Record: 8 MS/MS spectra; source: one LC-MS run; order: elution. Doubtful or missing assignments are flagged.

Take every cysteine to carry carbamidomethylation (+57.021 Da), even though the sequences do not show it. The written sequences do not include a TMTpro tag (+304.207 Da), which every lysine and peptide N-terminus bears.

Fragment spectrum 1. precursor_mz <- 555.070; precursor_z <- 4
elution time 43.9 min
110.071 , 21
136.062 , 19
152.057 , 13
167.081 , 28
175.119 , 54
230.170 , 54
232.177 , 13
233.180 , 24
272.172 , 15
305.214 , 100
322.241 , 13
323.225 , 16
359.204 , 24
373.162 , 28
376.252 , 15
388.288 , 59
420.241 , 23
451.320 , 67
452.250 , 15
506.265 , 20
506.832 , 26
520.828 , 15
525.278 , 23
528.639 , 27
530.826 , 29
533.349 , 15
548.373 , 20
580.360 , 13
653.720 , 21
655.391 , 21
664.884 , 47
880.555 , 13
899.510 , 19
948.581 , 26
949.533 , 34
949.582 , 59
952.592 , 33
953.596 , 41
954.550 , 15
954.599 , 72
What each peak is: no ion series assigned
Possible peptides: no reliable match

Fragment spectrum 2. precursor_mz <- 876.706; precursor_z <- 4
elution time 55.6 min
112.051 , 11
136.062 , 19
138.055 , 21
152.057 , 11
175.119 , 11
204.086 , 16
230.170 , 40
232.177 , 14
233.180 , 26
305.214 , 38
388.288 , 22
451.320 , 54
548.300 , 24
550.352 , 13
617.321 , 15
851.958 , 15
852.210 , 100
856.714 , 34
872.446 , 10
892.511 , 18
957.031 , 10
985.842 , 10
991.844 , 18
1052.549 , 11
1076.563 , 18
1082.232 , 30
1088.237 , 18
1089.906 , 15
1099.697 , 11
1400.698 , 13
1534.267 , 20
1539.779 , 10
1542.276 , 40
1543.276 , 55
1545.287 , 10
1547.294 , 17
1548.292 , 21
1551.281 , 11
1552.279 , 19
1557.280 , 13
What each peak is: no ion series assigned
Possible peptides: unknown

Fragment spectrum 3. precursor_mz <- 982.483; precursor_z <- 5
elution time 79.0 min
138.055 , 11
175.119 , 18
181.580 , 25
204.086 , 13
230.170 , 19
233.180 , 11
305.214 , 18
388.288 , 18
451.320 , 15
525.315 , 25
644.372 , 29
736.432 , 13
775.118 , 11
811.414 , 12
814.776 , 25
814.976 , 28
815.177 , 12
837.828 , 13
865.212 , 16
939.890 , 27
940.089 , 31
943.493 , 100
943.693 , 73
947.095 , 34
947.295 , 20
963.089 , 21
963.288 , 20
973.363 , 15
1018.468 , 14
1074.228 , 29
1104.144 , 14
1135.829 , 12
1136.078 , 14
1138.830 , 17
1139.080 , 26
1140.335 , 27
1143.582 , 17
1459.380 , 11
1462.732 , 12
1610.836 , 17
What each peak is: no ion series assigned
Possible peptides: unassigned

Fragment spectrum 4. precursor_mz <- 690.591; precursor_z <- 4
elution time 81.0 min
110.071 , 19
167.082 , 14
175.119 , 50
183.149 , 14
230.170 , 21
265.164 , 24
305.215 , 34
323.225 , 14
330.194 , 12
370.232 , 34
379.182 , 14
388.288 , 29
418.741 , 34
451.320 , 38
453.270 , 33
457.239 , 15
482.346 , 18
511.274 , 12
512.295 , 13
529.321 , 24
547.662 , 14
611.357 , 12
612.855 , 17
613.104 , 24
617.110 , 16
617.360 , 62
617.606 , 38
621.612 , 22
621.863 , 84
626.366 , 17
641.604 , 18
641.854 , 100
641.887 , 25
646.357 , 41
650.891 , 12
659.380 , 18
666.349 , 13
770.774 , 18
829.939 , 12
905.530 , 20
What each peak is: no ion series assigned
Possible peptides: no confident match

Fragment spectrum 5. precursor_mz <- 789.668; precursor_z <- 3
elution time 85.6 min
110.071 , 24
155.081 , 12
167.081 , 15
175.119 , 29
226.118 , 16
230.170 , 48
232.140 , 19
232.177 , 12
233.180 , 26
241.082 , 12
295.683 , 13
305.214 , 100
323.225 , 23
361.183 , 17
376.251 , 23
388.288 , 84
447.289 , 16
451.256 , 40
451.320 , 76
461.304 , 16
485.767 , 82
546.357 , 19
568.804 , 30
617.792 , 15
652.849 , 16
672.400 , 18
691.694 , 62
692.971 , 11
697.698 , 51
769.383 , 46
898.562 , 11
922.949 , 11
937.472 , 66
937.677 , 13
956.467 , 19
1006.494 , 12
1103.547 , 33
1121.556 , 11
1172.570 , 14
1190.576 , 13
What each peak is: no ion series assigned
Possible peptides: unknown

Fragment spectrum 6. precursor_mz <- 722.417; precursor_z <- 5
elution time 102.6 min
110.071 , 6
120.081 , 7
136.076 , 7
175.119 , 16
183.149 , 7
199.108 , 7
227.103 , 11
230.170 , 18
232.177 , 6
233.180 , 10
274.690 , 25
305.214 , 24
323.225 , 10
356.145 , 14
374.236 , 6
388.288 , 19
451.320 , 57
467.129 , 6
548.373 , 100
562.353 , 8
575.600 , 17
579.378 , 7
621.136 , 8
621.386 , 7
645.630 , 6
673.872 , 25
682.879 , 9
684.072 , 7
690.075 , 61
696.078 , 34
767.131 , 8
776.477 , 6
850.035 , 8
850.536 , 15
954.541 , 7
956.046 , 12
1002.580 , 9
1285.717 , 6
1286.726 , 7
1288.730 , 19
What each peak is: no ion series assigned
Possible peptides: no peptide assigned

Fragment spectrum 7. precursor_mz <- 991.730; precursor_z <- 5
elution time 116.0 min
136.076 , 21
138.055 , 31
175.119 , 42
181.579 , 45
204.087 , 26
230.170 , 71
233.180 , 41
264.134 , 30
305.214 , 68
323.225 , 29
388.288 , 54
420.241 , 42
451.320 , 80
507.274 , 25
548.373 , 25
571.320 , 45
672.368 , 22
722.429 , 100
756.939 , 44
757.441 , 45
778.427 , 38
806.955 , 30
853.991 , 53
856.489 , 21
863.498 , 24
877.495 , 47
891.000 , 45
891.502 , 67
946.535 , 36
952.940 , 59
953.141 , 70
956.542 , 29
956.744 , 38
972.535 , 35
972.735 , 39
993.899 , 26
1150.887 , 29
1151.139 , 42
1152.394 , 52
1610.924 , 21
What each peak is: no ion series assigned
Possible peptides: not identified

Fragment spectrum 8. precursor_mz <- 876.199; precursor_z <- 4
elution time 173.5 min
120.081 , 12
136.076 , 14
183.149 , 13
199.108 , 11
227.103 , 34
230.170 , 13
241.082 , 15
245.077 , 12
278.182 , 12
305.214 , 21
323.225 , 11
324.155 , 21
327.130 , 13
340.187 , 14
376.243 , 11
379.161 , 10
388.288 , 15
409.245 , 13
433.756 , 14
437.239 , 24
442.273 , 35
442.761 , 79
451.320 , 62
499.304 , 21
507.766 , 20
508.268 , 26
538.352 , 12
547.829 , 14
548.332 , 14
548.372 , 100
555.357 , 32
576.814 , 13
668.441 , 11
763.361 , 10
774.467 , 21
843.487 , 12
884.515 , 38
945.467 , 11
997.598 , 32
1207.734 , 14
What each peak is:
y1	451.320
b1	442.273
b2	555.357
intact tag	305.214
imm. Y	136.076
b7²⁺	576.814
y2	538.352
imm. F	120.081
b2²⁺	278.182
b3	668.441
Possible peptides:
- HLLDMHTFVLYHCTLCQEVFDSK 80%

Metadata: Material from Homo sapiens was analysed. Experimental condition: material: cortical organoids. Cleavage enzyme: trypsin. Run on Orbitrap Fusion Lumos, fragmented with HCD.